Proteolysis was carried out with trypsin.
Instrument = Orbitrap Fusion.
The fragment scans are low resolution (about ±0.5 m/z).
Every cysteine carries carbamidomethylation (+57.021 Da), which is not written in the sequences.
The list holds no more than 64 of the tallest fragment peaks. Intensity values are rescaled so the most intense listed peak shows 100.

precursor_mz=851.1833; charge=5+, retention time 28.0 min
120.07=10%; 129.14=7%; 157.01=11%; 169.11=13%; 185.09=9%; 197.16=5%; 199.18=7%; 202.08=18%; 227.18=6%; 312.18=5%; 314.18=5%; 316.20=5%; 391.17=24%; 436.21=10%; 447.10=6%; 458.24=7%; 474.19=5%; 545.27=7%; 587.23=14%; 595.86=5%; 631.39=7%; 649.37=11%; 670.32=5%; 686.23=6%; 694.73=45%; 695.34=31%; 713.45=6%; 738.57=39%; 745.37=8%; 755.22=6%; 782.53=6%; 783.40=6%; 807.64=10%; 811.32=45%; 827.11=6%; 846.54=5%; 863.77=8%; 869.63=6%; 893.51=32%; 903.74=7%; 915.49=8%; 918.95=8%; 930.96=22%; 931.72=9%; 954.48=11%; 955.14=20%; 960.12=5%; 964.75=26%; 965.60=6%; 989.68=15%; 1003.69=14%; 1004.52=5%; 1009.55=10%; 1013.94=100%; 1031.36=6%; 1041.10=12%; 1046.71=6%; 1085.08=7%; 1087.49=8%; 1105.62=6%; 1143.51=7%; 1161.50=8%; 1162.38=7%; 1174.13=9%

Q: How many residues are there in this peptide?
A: Peptide length = 36 residues.

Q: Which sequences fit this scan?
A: {"SNPVDEKTEDEFAIAQMHEFLEEHKHEFEGFDSSSR": "99%"}

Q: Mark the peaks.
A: b21^3 at 811.32; y22^3 at 893.51; y23^3 at 930.96; b2 at 202.08; y25^3 at 1003.69; y11^2 at 649.37; y1-18 at 157.01; y24^3 at 954.48; y4 at 436.21; immonium F at 120.07; b2-17 at 185.09; y19^2 at 1174.13; a10 at 1087.49; y10-17 at 1143.51; y18^2 at 1105.62; y7 at 755.22; y9 at 1031.36; y12^2 at 713.45; y14^2 at 846.54

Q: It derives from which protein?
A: BcDNA.LD23634 (BcDNA.LD23634, Q9V3Y5, Drosophila melanogaster), residues 150 to 185.

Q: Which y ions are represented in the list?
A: y4, y7, y9, y11, y12, y14, y18, y19, y22, y23, y24 and y25.

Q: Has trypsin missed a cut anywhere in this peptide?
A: 2 altogether: after K7 and K25.